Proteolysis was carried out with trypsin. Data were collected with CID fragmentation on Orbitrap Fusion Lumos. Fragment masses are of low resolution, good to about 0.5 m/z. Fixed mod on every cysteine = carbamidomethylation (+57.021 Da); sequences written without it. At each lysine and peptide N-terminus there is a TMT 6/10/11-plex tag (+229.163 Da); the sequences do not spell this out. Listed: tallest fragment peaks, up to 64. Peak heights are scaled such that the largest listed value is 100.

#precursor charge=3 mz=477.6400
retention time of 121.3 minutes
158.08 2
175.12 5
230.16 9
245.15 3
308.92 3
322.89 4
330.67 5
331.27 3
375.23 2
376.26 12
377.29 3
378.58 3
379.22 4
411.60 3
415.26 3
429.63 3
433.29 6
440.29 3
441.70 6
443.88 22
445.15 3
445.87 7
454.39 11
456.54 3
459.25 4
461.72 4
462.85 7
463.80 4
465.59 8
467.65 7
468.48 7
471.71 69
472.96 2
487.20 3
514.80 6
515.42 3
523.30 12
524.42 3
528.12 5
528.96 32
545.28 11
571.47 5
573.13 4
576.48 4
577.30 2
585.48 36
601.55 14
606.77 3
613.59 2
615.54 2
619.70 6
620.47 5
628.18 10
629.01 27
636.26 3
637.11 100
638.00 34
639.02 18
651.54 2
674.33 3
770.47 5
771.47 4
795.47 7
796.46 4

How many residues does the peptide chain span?
Number of residues: 9.

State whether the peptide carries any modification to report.
The answer is no.

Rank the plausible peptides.
GKLEGLLSR (confidence 99%)

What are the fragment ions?
175.12 y1; 375.23 y3; 545.28 y5; 674.33 y6; 443.88 b4²⁺; 528.96 b6²⁺; 585.48 b7²⁺; 629.01 b8²⁺; 471.71 prec-H2O³⁺

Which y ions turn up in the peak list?
y1, y3, y5 and y6.